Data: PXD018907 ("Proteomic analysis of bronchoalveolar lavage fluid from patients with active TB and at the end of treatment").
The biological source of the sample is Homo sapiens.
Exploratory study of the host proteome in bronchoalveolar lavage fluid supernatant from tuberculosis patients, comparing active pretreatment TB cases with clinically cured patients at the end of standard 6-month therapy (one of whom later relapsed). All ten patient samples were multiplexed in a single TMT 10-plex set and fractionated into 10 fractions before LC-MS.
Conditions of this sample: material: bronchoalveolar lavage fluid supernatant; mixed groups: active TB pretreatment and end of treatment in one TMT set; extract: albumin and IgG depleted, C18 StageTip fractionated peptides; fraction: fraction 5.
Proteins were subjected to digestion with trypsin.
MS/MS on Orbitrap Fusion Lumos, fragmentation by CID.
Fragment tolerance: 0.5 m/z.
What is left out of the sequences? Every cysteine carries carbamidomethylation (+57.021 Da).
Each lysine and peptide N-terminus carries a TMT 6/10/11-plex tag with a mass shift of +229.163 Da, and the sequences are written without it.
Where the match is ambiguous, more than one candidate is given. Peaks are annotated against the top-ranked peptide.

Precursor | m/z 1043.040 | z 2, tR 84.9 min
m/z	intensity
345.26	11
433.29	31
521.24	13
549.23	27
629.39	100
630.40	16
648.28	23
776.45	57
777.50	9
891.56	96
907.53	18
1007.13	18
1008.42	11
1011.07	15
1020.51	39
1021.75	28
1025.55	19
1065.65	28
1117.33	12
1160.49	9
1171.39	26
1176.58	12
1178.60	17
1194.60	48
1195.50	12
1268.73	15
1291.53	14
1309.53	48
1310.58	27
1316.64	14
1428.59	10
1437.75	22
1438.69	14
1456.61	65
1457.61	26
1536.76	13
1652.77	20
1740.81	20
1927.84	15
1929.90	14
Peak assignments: 345.26 (b1), 433.29 (y2), 521.24 (a3), 549.23 (b3), 629.39 (y4), 648.28 (b4), 776.45 (y5), 777.50 (y5 iso1), 891.56 (b6), 907.53 (y6), 1008.42 (y7), 1020.51 (b7), 1065.65 (y8), 1160.49 (b9-H2O), 1176.58 (y9-H2O), 1178.60 (b9), 1194.60 (y9), 1195.50 (y9 iso1), 1291.53 (b10-H2O), 1309.53 (b10 or y10), 1437.75 (y11), 1438.69 (y11 iso1), 1456.61 (b11), 1457.61 (b11 iso1), 1536.76 (y12), 1652.77 (b13), 1740.81 (y14)
Proposed peptide: DGFVQDEGTMFPVGK
How sure: 0.99
Molecular formula: C88[13C]8H147N19[15N]2O28S | Backbone bonds with an ion: 10 of 14 | Protein match: Complement component C7 (C7, P10643) | Residues: 579-593 | Neutral mass: 2084.065 Da | Residues whose order the peaks leave open: G2-F3, Q5-D6, P12-V13, G14-K15